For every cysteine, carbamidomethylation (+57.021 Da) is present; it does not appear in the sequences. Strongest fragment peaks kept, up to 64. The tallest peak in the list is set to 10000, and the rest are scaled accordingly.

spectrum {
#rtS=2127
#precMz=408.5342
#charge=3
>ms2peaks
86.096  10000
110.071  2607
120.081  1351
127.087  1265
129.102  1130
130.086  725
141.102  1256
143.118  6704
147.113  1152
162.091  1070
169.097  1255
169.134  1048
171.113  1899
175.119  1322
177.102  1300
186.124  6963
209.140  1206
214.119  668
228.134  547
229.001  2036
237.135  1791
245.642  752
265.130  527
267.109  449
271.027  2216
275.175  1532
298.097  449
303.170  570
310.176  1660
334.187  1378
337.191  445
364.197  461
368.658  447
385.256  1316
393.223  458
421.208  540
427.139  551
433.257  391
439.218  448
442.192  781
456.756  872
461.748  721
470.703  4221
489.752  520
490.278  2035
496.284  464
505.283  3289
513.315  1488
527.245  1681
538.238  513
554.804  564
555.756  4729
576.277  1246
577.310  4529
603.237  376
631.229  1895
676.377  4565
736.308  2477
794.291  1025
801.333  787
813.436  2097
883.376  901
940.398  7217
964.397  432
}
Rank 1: IGIGFCHEYK, probability 99%
Chemical formula: C56H82N14O15S
Calculated mass: 1222.5805 Da
Precursor mass error: +0.2 ppm
Cleavages seen: 9 of 9
Protein match: Chromosome condensation protein dpy-27 (dpy-27, P48996)
Residues: 662-671
Protein's organism: Caenorhabditis elegans
Measured neutral mass: 1222.581 Da
Matched peaks: {"immonium L/I": 86.10, "y7": 940.40, "a2": 143.12, "y9++": 555.76, "y7++": 470.70, "immonium H": 110.07, "y5": 736.31, "b2": 171.11, "y8++": 527.25, "y2": 310.18, "immonium F": 120.08, "y4": 576.28, "y1": 147.11, "y1-H2O": 129.10, "y6": 883.38, "y6++": 442.19, "y1-NH3": 130.09, "internal-CHE": 427.14, "internal-GIG": 228.13, "y3-H2O": 421.21, "internal-HE": 267.11, "internal-CH": 298.10, "y3": 439.22, "y5++": 368.66}

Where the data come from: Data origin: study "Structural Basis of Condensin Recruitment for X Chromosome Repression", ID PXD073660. Sample origin: Caenorhabditis elegans. Sample details: treatment: BS3 cross-linking; dose: 0.5 mM BS3; extract: in-gel trypsin digest of cross-linked bands. The sample was digested using trypsin. Data were collected on Orbitrap Ascend.